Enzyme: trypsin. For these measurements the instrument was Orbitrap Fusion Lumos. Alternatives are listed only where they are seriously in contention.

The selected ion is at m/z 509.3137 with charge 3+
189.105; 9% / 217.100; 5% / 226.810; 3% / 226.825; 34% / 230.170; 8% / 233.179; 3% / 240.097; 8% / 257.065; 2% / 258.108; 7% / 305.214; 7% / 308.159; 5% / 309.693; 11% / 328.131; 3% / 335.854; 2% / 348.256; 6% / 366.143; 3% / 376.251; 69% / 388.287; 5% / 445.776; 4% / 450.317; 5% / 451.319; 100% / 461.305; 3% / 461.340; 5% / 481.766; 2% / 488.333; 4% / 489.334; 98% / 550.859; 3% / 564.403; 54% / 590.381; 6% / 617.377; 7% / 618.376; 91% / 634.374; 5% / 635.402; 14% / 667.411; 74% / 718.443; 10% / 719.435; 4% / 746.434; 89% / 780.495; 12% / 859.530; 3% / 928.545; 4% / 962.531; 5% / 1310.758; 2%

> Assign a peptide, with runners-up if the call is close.
[+304.2071]-AIEQLCLK[+304.2071]
Conf.: near certain
Other contenders: none close

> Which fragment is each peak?
mz,ion
451.319,y1
564.403,y2
667.411,y3
780.495,y4
376.251,b1
489.334,b2
618.376,b3
746.434,b4
962.531,b6
348.256,a1
461.340,a2
590.381,a3
718.443,a4
189.105,internal LC-CO
217.100,internal LC
240.097,internal EQ-H2O
258.108,internal EQ
305.214,tag ion